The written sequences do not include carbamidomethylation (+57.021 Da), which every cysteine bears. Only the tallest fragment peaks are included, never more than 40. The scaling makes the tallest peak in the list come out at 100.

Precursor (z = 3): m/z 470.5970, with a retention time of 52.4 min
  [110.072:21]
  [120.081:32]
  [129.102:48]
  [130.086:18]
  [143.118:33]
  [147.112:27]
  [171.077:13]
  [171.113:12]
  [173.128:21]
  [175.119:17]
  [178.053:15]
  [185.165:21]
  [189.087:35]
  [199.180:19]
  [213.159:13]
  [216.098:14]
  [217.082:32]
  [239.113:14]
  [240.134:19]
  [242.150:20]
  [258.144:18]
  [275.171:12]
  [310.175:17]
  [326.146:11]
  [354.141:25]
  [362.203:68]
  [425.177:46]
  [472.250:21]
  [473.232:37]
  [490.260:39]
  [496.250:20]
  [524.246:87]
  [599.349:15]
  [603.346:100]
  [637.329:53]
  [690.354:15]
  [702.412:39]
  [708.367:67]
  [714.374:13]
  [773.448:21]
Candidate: THDAVLAVIQSQK
Reliability: near certain, 99%
Other possibilities: none found
Mods: none; Calculated mass: 1408.7674 Da; Precursor error: +1.2 ppm; Explained intensity: 79%; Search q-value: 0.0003
Peaks accounted for:
603.346: y5
524.246: b5
362.203: y3
708.367: b7
637.329: b6
129.102: y1-H2O
425.177: b4
702.412: y6
490.260: y4
473.232: y4-NH3
143.118: internal AV-CO
147.112: y1
354.141: b3
472.250: y4-H2O
185.165: internal VL-CO
773.448: y7
110.072: imm H
496.250: a5
242.150: internal IQ
130.086: y1-NH3
258.144: y2-NH3
690.354: b7-H2O
239.113: b2
216.098: internal QS
213.159: internal VL
275.171: y2
171.113: internal AV
326.146: a3

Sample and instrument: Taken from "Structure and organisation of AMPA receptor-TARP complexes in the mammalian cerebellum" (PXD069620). Taxon: Sus scrofa domesticus. Recorded for this sample: material: cerebellar synaptosome AMPA receptor complexes; treatment: GluA4 nanobody (Nb74) pull-down. Proteins were digested with trypsin. MS instrument: Q Exactive Plus | fragmentation: HCD.